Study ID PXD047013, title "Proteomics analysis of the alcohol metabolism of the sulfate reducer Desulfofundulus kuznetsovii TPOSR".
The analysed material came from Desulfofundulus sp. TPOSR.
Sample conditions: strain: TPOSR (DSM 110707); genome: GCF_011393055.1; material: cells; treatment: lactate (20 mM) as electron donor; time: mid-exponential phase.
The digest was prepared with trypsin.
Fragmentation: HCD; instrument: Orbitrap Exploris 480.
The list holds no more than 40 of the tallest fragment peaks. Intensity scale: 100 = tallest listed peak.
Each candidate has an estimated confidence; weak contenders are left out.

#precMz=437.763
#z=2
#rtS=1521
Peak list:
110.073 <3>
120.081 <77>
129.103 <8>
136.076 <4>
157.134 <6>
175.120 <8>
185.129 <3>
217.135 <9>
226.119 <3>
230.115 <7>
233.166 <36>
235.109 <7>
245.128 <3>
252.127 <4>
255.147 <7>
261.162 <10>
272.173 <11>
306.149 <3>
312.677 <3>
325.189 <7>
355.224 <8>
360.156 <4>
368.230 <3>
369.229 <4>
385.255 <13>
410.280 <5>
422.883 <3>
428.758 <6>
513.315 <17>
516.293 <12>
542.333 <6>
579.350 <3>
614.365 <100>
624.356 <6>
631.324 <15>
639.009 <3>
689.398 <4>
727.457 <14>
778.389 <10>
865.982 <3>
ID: FLTQLPR (confident)
Monoisotopic mass: 873.5072 Da
Explained intensity: 69%
Cleavages seen: 6 of 6
Protein: TIGR00282 family metallophosphoesterase (SAMN02745219_00351, A0A1M6B8Y6)
Order not shown by the fragments: none
Fragment ions:
| m/z | ion |
|---|---|
| 120.081 | imm F |
| 175.120 | y1+ |
| 230.115 | int TQ |
| 233.166 | a2+ |
| 255.147 | y2-NH3+ |
| 261.162 | b2+ |
| 272.173 | y2+ |
| 355.224 | y6-H2O++ |
| 368.230 | y3-NH3+ |
| 385.255 | y3+ |
| 428.758 | precursor-H2O++ |
| 513.315 | y4+ |
| 614.365 | y5+ |
| 727.457 | y6+ |